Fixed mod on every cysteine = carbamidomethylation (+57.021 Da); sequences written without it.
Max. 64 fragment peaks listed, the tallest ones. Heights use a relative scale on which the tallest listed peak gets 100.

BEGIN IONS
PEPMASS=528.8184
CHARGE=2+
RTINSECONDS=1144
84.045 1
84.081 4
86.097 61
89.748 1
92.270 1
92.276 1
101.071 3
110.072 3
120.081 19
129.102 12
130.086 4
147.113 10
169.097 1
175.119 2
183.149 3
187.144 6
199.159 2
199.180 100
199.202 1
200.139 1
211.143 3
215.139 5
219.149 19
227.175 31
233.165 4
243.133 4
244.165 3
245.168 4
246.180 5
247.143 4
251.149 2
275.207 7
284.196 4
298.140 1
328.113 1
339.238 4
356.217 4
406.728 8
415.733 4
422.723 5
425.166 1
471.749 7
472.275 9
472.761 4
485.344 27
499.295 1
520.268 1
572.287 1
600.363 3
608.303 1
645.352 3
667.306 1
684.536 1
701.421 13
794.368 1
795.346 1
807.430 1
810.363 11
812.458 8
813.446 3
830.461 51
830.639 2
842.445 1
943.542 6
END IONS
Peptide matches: {"LIETDPIKK": "confident, 99%"}
Modified residues: none; Chemical formula: C48H85N11O15; Mass error: -0.4 ppm; From protein: Glucose-methanol-choline oxidoreductase N-terminal domain-containing protein (PSYICH_LOCUS9199, A0A9P0CQW4); Protein's organism: Psylliodes chrysocephalus; Order taken from the database: P6-I7
Peaks accounted for: {"imm E-H2O": 84.045, "imm K-NH3": 84.081, "imm L/I": 86.097, "y1-H2O": 129.102, "y1-NH3": 130.086, "y1": 147.113, "PI-CO internal": 183.149, "a2": 199.180, "PI internal": 211.143, "IE-CO internal": 215.139, "b2": 227.175, "IE internal": 243.133, "y2": 275.207, "PIK internal": 339.238, "b3": 356.217, "y7-H2O²⁺": 406.728, "y7²⁺": 415.733, "y8²⁺": 472.275, "y4": 485.344, "b5": 572.287, "y5": 600.363, "y6": 701.421, "y7-H2O": 812.458, "y7": 830.461, "y8": 943.542}

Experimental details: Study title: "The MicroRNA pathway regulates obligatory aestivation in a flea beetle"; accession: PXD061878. organism=Psylliodes chrysocephalus. Proteolytic enzyme: trypsin. Tandem mass spectra were obtained on Q Exactive by means of HCD fragmentation.